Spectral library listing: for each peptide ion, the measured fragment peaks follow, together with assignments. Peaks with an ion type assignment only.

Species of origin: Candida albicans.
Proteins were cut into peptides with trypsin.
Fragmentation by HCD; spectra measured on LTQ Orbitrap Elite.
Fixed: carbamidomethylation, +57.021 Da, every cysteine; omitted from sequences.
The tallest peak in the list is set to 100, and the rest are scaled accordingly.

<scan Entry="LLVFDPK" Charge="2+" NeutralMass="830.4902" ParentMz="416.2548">
<mz>244.167 199.182 147.114 129.103 227.177 120.082 605.333 226.156 130.087 185.166 718.415 506.264 213.161 359.194 362.174</mz>
<intensity>100 44 22 20 19 16 16 14 9 8 6 5 5 4 4</intensity>
<label>"y2" "a2" "y1" "y1-H2O" "b2" "imm. F" "y5" "y2-H2O" "y1-NH3" "int. LV-CO" "y6" "y4" "int. LV" "y3" "int. VFD"</label>
</scan>
Probability correct: 99%

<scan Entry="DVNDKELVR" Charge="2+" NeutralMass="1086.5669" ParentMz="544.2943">
<mz>187.109 873.483 175.120 516.318 437.247 644.413 759.440 856.459 215.104 387.274 102.056 486.780 428.733</mz>
<intensity>100 37 31 26 26 26 20 16 16 14 13 8 8</intensity>
<label>"a2" "y7" "y1" "y4" "y7²⁺" "y5" "y6" "y7-NH3" "b2" "y3" "imm. E" "y8²⁺" "y7-NH3²⁺"</label>
</scan>
Probability correct: 99%

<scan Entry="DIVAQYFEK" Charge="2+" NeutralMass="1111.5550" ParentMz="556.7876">
<mz>201.125 136.077 120.082 229.119 129.103 147.114 171.114 785.388 130.087 884.457 143.119 101.072 200.104 586.292 299.173 423.223 102.056</mz>
<intensity>100 63 54 27 26 24 18 17 14 14 12 11 10 9 9 9 8</intensity>
<label>"a2" "imm. Y" "imm. F" "b2" "y1-H2O" "y1" "int. VA" "y6" "y1-NH3" "y7" "int. VA-CO" "imm. Q" "int. AQ" "y4" "int. VAQ" "y3" "imm. E"</label>
</scan>
Probability correct: 98%